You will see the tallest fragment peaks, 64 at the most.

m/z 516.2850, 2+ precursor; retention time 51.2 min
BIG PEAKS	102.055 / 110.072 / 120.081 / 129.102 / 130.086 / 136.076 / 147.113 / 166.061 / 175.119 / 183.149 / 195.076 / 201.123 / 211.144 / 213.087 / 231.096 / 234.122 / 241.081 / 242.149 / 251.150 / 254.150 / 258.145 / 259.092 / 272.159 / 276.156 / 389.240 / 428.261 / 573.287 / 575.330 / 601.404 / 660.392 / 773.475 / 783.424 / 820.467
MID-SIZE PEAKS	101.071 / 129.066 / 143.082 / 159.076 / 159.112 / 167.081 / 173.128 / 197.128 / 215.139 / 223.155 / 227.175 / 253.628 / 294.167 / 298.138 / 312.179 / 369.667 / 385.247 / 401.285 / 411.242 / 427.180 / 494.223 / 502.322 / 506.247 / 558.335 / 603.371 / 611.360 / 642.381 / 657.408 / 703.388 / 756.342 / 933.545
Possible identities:
1. EEIGTLLEK 0.99
Modifications: none
Molecular formula: C45H78N10O17
Calculated monoisotopic mass: 1030.5546 Da
Explained intensity: 35%
Species: Drosophila melanogaster
Observed mass: 1030.555 Da
Stretches of unproven order: none
Peak labels: a1 (102.055), y1-18 (129.102), y1-17 (130.086), y1 (147.113), a2 (231.096), b2-18 (241.081), int IGT-18 (254.150), y2-18 (258.145), b2 (259.092), int IGT (272.159), y2 (276.156), int IGTL (385.247), y3 (389.240), y4 (502.322), y5 (603.371), y6-18 (642.381), y6 (660.392), y7 (773.475)

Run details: Sample origin: Drosophila melanogaster. The proteins underwent trypsin digestion. Instrument and fragmentation method: Q Exactive, HCD.